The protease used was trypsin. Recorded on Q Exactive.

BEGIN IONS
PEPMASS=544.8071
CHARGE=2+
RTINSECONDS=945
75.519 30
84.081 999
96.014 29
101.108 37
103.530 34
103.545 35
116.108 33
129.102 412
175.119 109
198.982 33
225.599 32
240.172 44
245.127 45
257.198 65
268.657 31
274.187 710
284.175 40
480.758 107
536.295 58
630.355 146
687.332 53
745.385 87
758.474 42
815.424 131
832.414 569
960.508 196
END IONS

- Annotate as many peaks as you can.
  175.119: y1
274.187: y2
630.355: y5
745.385: y6
832.414: y7
960.508: y8
480.758: y8(2+)
257.198: b2
815.424: b7
240.172: b2-NH3
101.108: a1
536.295: precursor-NH3(2+)
84.081: imm. K-NH3

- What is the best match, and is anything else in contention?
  {"KKSDIQDVR": 0.99}

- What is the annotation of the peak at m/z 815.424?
  m/z 815.424 is identified as b7, representing the first 7 residues (KKSDIQD), charge 1+.